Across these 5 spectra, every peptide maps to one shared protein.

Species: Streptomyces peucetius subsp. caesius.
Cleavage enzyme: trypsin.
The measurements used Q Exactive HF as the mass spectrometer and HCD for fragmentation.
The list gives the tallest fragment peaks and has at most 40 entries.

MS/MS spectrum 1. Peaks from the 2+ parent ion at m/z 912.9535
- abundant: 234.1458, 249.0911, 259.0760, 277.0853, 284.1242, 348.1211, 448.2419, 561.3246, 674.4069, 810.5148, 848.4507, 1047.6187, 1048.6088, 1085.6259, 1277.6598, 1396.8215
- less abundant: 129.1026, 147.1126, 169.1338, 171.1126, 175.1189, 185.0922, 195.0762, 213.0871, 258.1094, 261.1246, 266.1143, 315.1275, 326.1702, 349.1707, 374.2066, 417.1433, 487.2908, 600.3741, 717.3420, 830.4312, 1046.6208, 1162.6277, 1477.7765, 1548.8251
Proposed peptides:
1. M[Oxidation]EASLDDPYILIVN[Deamidated]SK (very high, 99%)
Peak identities: y(1)-H2O at 129.1026, y(1) at 147.1126, b(2)-CH4SO at 213.0871, y(2) at 234.1458, a(2) at 249.0911, b(2)-H2O at 259.0760, internal-PY at 261.1246, b(2) at 277.0853, b(3)-CH4SO at 284.1242, b(3) at 348.1211, y(3) at 349.1707, internal-PYI at 374.2066, b(4)-H2O at 417.1433, y(4) at 448.2419, internal-PYIL at 487.2908, y(5) at 561.3246, internal-PYILI at 600.3741, y(6) at 674.4069, y(15)-H2O^2 at 830.4312, y(9) at 1047.6187, y(10) at 1162.6277, y(11) at 1277.6598, y(13) at 1477.7765, y(14) at 1548.8251

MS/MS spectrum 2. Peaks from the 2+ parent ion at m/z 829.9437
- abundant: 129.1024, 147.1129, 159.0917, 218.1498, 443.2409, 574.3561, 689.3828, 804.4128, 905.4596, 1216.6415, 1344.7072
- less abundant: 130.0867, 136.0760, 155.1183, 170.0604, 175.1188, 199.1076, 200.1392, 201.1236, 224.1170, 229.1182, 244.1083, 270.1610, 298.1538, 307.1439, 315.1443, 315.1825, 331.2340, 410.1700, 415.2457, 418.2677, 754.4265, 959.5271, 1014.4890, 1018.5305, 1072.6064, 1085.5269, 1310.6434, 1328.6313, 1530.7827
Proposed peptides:
1. KWGAPTITN[Deamidated]DGVSIAK (very high, 99%)
Peak identities: y(1)-H2O at 129.1024, y(1)-NH3 at 130.0867, y(1) at 147.1129, imm(W) at 159.0917, internal-PT at 199.1076, y(2)-H2O at 200.1392, y(2)-NH3 at 201.1236, y(2) at 218.1498, internal-WG at 244.1083, b(2)-NH3 at 298.1538, internal-WGA at 315.1443, b(2) at 315.1825, y(3) at 331.2340, a(4) at 415.2457, y(4) at 418.2677, b(4) at 443.2409, y(6) at 574.3561, y(7) at 689.3828, b(7) at 754.4265, y(8) at 804.4128, y(9) at 905.4596, b(10) at 1085.5269, y(12) at 1216.6415, b(13)-H2O at 1310.6434, y(14) at 1344.7072, y(15) at 1530.7827

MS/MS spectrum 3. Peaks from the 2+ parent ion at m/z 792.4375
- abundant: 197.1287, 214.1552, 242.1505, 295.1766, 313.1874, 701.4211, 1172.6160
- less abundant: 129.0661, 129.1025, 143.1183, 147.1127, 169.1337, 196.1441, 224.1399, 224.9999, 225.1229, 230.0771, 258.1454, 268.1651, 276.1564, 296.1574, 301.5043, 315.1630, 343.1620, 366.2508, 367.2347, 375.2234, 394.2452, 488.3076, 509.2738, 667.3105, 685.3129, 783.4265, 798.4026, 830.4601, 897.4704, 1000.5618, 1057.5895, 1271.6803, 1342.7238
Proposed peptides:
1. QIAVN[Deamidated]GGLEGGVIVEK (very high, 99%)
Peak identities: y(1)-H2O at 129.1025, y(1) at 147.1127, a(2) at 214.1552, b(2)-H2O at 224.1399, b(2)-NH3 at 225.1229, internal-N[Deamidated]GG at 230.0771, b(2) at 242.1505, y(2)-H2O at 258.1454, y(2) at 276.1564, b(3)-H2O at 295.1766, b(3)-NH3 at 296.1574, b(3) at 313.1874, internal-AVN[Deamidated]G at 343.1620, y(3) at 375.2234, b(4)-H2O at 394.2452, y(4) at 488.3076, b(5)-H2O at 509.2738, y(7) at 701.4211, precursor-H2O^2 at 783.4265, y(8) at 830.4601, y(10) at 1000.5618, y(11) at 1057.5895, y(12) at 1172.6160, y(13) at 1271.6803, y(14) at 1342.7238

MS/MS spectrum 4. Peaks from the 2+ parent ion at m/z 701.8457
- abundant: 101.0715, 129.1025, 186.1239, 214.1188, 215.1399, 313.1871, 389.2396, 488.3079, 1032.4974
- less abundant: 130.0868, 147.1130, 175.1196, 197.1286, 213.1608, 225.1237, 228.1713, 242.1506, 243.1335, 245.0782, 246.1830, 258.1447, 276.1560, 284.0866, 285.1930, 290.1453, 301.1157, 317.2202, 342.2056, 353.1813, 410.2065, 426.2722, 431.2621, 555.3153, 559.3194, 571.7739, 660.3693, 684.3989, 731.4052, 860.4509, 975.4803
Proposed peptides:
1. ELQGDEATGANAVK (very high, 99%)
Peak identities: imm(Q) at 101.0715, y(1)-H2O at 129.1025, y(1)-NH3 at 130.0868, y(1) at 147.1130, a(2) at 215.1399, b(2)-H2O at 225.1237, y(2)-H2O at 228.1713, b(2) at 243.1335, y(2) at 246.1830, internal-QGD at 301.1157, y(3) at 317.2202, b(3)-H2O at 353.1813, b(4)-H2O at 410.2065, y(4) at 431.2621, y(6) at 559.3194, y(12)-H2O^2 at 571.7739, y(7) at 660.3693, y(8) at 731.4052, y(9) at 860.4509, y(10) at 975.4803, y(11) at 1032.4974

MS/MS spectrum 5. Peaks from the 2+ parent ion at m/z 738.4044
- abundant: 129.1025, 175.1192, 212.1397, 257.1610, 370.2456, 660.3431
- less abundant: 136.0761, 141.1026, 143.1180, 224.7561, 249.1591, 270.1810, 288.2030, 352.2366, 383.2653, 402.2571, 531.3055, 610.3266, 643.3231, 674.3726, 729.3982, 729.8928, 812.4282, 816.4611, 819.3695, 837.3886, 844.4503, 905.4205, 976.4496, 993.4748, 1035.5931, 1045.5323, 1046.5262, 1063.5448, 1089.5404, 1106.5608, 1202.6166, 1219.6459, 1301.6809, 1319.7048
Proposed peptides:
1. [Carbamidomethyl]-AKIIAFDEEARR (high, 90%)
Peak identities: y(1) at 175.1192, b(2) at 257.1610, b(3)-H2O at 352.2366, b(3) at 370.2456, y(3) at 402.2571, y(4) at 531.3055, y(10)^2 at 610.3266, y(5)-NH3 at 643.3231, y(5) at 660.3431, y(11)^2 at 674.3726, precursor-H2O^2 at 729.3982, precursor-NH3^2 at 729.8928, b(7) at 816.4611, y(7)-NH3 at 905.4205, y(8)-NH3 at 976.4496, y(8) at 993.4748, y(9)-NH3 at 1089.5404, y(9) at 1106.5608, y(10)-NH3 at 1202.6166, y(10) at 1219.6459, b(11) at 1301.6809

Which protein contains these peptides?
Chaperonin GroEL (groL, A0ABY6I7C9).

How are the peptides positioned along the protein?
AKIIAFDEEARR (2-13), KWGAPTITNDGVSIAK (42-57), MEASLDDPYILIVNSK (209-224), ELQGDEATGANAVK (428-441), QIAVNGGLEGGVIVEK (450-465).

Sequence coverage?
They cover 74 of 540 residues (14%).